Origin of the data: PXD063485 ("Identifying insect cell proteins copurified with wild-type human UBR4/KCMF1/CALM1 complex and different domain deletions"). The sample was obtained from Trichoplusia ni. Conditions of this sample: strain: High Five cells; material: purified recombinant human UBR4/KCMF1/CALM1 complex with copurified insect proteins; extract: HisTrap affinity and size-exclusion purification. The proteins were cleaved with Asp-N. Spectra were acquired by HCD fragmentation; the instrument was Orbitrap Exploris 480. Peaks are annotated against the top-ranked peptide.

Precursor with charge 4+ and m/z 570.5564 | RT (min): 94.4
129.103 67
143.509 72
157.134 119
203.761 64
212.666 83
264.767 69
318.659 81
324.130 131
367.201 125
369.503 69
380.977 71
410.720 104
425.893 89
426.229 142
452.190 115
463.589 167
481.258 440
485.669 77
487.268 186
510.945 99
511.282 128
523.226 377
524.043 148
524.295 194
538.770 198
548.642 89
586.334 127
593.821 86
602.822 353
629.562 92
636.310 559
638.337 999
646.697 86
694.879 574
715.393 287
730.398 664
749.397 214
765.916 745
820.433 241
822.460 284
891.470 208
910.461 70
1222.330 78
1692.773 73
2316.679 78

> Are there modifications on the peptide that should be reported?
No modification to report.

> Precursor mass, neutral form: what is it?
The value is 2278.196 Da, the product of (m/z − 1.00728) and 4.

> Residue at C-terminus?
T, that is, threonine.

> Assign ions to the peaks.
| m/z | ion |
|---|---|
| 367.20 | y6 2+ |
| 481.26 | y8 2+ |
| 538.77 | y9 2+ |
| 602.82 | y10 2+ |
| 638.34 | y11 2+ |
| 425.89 | y11 3+ |
| 694.88 | y12 2+ |
| 463.59 | y12 3+ |
| 730.40 | y13 2+ |
| 487.27 | y13 3+ |
| 765.92 | y14 2+ |
| 510.95 | y14 3+ |
| 822.46 | y15 2+ |
| 548.64 | y15 3+ |
| 586.33 | y16 3+ |
| 524.04 | y19 4+ |
| 324.13 | b3 |
| 452.19 | b4 |
| 523.23 | b5 |
| 636.31 | b6 |
| 318.66 | b6 2+ |
| 749.40 | b7 |
| 820.43 | b8 |
| 410.72 | b8 2+ |
| 891.47 | b9 |
| 511.28 | y14 3+ iso1 |
| 524.30 | y19 4+ iso1 |

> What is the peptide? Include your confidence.
DAHQALLAALAKDLDRETART [high, 99%]